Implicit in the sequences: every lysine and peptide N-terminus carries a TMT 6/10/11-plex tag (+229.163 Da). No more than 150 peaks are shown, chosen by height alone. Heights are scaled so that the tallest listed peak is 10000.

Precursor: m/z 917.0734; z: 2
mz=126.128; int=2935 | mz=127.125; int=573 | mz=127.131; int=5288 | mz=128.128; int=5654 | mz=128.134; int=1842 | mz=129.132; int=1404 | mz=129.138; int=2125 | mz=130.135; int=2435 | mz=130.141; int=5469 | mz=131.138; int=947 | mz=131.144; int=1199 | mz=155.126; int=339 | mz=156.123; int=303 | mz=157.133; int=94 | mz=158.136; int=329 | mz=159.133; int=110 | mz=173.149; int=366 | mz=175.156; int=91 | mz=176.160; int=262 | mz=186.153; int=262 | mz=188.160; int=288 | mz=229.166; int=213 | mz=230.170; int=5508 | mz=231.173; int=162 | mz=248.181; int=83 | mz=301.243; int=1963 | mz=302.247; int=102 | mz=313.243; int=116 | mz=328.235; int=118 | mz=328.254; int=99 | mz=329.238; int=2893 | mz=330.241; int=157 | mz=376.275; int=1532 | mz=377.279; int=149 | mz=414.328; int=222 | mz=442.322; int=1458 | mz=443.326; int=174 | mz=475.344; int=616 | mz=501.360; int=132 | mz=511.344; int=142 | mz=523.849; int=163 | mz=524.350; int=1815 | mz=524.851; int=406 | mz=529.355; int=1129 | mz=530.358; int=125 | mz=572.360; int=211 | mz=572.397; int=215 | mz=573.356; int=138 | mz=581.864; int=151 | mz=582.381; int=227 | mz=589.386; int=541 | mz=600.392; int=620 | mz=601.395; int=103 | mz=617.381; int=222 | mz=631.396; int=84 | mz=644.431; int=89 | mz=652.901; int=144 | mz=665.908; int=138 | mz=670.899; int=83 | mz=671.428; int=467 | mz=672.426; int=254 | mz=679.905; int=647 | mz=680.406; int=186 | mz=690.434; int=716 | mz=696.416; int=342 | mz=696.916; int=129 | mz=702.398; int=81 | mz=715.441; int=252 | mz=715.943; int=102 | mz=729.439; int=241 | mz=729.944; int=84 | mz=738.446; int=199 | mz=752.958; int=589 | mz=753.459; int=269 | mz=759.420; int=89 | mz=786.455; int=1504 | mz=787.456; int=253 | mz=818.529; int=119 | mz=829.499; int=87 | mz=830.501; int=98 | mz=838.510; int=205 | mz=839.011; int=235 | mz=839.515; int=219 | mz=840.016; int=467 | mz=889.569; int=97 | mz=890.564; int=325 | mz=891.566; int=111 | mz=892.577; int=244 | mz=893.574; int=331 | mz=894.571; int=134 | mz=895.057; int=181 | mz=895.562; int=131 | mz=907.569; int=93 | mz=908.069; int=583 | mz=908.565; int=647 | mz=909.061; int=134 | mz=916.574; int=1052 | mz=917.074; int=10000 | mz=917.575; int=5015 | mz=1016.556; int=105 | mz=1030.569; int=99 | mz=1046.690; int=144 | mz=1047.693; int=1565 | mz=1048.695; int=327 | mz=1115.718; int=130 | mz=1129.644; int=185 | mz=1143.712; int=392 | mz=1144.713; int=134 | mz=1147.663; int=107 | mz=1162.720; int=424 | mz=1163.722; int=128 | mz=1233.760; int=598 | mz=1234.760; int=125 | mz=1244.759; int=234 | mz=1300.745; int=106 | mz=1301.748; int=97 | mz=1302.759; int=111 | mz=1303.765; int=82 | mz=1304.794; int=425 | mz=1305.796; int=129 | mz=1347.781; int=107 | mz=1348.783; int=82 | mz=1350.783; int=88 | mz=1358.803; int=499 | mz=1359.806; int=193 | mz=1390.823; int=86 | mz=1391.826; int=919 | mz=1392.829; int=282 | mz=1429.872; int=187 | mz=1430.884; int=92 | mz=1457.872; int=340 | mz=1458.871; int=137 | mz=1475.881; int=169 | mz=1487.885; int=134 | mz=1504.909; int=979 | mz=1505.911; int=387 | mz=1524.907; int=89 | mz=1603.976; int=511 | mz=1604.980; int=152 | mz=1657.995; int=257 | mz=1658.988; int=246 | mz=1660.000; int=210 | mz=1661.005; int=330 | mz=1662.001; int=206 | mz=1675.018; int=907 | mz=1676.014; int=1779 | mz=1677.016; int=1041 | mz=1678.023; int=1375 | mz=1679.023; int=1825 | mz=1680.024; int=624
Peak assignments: y1 +K 376.275 | y2 +V 475.344 | y3 +N 589.386 | y4 +T 690.434 | y5 +K 1047.693 | y5++ 524.350 | y6 +D 1162.720 | y6++ 581.864 | y7 +A 1233.760 | y7++ 617.381 | y8 +A 1304.794 | y8++ 652.901 | y9 +S 1391.826 | y9++ 696.416 | y10 +L 1504.909 | y10++ 752.958 | b1 +V 329.238 | b2 +L 442.322 | b3 +S 529.355 | b4 +A 600.392 | b5 +A 671.428 | b6 +D 786.455 | b7 +K 1143.712 | b7++ 572.360 | b8 +T 1244.759 | b9 +N 1358.803 | b9++ 679.905 | b10 +V 1457.872 | b10++ 729.439 | y4-H2O 672.426 | y10-NH3 1487.885 | b3-H2O 511.344 | b4-H2O 582.381 | b9-H2O++ 670.899 | a1 301.243 | a2 414.328 | a3 501.360 | a4 572.397 | a7 1115.718 | a10 1429.872 | precursor-H2O++ 908.069 | precursor++ 917.074 | int KTN 573.356 | whole tag 230.170 | reporter ion 126.128 | reporter ion 127.125 | reporter ion 127.131 | reporter ion 128.128 | reporter ion 128.134 | reporter ion 129.132 | reporter ion 129.138 | reporter ion 130.135 | reporter ion 130.141 | reporter ion 131.138 | reporter ion 131.144 | whole tag isotope 231.173 | a1 isotope 302.247 | b1 isotope 330.241 | y1 isotope 377.279 | b2 isotope 443.326 | y5++ isotope 524.851 | b3 isotope 530.358 | b4 isotope 601.395 | b9++ isotope 680.406 | y9++ isotope 696.916 | b10++ isotope 729.944 | y10++ isotope 753.459 | b6 isotope 787.456 | precursor-H2O++ isotope 908.565 | precursor-H2O++ 2nd isotope 909.061 | precursor++ isotope 917.575 | y5 isotope 1048.695 | b7 isotope 1144.713 | y6 isotope 1163.722 | y7 isotope 1234.760 | y8 isotope 1305.796 | b9 isotope 1359.806 | y9 isotope 1392.829 | a10 isotope 1430.884 | b10 isotope 1458.871 | y10 isotope 1505.911
Possible peptides:
1. VLSAADKTNVK	high
Chemical formula: C73[13C]12H148N17[15N]3O23
Calculated monoisotopic mass: 1832.1340 Da
Matched intensity: 81%
Precursor neutral mass: 1832.132 Da

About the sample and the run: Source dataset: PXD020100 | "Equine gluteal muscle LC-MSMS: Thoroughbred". The sample was prepared from Equus caballus. The study asks which muscle proteins and pathways underlie susceptibility to recurrent exertional rhabdomyolysis in Thoroughbred racehorses. Gluteus medius biopsies from race-trained mares taken after exercise were compared between healthy controls and RER-susceptible horses (between episodes) by TMT-labelled quantitative proteomics; dantrolene-treated susceptible horses were studied by RNA-seq. The single deposited run is a merged TMT11 multiplex containing all samples. Sample details: strain: Thoroughbred; material: gluteus medius muscle; mixed groups: 5 RER-susceptible and 5 control horses in one TMT11 multiplex. For digestion, trypsin was used. For these measurements the instrument was Q Exactive HF.